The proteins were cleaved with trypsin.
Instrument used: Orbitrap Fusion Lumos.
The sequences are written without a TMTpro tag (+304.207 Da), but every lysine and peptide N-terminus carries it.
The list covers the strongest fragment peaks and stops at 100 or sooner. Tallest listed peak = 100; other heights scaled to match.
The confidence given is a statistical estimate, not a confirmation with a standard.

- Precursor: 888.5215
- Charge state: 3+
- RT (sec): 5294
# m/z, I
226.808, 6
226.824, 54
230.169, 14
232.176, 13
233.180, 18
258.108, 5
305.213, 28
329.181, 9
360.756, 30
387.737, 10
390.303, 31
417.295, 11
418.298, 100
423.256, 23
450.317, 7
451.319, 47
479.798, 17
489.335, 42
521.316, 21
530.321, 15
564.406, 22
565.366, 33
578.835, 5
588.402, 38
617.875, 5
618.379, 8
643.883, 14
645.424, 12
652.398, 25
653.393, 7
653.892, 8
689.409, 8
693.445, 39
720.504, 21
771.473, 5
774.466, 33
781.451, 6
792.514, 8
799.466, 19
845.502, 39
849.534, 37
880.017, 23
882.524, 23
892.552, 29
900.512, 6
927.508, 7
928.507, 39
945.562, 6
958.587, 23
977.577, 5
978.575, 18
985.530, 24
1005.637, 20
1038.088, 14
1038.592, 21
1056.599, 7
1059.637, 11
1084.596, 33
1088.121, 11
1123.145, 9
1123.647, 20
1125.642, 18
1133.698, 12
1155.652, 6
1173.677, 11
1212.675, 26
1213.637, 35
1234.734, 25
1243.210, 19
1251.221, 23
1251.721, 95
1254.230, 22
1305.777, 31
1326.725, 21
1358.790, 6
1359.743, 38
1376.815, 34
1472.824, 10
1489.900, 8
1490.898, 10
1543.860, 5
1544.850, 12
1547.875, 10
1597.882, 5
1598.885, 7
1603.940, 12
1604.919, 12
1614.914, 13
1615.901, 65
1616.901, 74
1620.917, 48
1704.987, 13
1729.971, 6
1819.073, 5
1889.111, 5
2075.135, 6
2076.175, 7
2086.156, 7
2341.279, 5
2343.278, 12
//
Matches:
1. LAVGEALTNIAATQIGDIKR at M+1 (90%)
Modified residues: only the fixed ones | Molecular formula: C105[13C]14H206N28[15N]4O35 | Order not fixed by the main ion series: G16-D17, I18-R20
Ion assignments: 720.504 y3 | 360.756 y3²⁺ | 892.552 y5 | 1005.637 y6 | 1133.698 y7 | 1234.734 y8 | 617.875 y8²⁺ | 1305.777 y9 | 653.393 y9²⁺ | 1376.815 y10 | 1489.900 y11 | 1603.940 y12 | 1704.987 y13 | 1889.111 y15 | 1038.088 y17²⁺ | 1123.145 y19²⁺ | 418.298 b1 | 489.335 b2 | 588.402 b3 | 645.424 b4 | 774.466 b5 | 845.502 b6 | 958.587 b7 | 1059.637 b8 | 1173.677 b9 | 390.303 a1 | 882.524 parent-NH3³⁺ | 258.108 internal GEA | 329.181 internal LTN | 305.213 tag ion | 618.379 y8²⁺ isotope | 653.892 y9²⁺ isotope | 1038.592 y17²⁺ isotope | 1123.647 y19²⁺ isotope | 1490.898 y11 isotope